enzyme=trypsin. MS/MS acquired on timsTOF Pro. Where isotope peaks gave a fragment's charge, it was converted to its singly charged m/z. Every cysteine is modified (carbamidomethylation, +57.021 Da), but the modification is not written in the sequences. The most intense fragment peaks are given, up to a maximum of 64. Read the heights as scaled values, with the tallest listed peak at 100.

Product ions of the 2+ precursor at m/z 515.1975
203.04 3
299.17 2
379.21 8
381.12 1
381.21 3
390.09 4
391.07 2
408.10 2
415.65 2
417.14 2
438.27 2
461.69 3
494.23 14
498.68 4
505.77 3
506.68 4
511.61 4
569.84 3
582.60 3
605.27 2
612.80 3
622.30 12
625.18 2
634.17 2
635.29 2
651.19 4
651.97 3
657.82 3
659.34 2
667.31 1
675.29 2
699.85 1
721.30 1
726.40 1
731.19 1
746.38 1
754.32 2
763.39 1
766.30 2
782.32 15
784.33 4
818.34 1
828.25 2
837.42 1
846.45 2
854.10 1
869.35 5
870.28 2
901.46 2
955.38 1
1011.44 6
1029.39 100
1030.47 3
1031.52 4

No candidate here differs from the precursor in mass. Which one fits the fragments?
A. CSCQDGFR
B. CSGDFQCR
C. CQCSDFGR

Candidate A.

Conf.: firm
Identified fragments:
379.21 y3
390.09 b3-H2O
408.10 b3
494.23 y4
506.68 precursor-NH3++
605.27 y5-NH3
622.30 y5
651.19 b5
782.32 y6
869.35 y7
1029.39 precursor